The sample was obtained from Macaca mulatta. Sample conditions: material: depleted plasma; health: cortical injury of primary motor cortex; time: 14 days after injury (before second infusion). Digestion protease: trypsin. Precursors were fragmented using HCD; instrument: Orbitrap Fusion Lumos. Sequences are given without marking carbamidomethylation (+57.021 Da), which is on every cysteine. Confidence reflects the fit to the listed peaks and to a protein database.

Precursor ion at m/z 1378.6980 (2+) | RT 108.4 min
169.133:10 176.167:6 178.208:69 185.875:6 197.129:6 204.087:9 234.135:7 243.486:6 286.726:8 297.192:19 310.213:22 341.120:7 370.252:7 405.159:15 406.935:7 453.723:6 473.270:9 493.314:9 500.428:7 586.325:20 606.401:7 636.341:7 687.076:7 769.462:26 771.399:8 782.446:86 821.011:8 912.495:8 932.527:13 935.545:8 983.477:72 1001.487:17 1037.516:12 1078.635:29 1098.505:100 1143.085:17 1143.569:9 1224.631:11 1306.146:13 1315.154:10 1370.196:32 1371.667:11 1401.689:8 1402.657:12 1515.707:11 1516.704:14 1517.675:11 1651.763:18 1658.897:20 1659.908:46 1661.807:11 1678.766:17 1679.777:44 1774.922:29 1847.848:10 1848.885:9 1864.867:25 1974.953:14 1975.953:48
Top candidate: CPFPLRPDN[Deamidated]GFVNYPAKPVLYYK (0.90)
Mods: deamidation on N9
Formula: C132H190N30O33S
Theoretical neutral mass: 2755.3832 Da
Error: -0.6 ppm
Explained intensity: 45%
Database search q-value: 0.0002
Measured neutral mass: 2755.381 Da
Order not fixed by the main ion series: C1-F3, P4-R6, P7-D8, G10-N13, P15-K17, P18-V19, L20-K23
Ions assigned:
1098.505	b9
782.446	y6
983.477	b8
1370.196	prec-NH3++
1078.635	y9
310.213	PVL internal
586.325	y4
1658.897	y14
297.192	PAK internal
1678.766	b14
405.159	b3
1974.953	b17
1516.704	b13 13C
1515.707	b13
493.314	PAKPV internal
771.399	b6
606.401	PAKPVL internal
636.341	PVLYY internal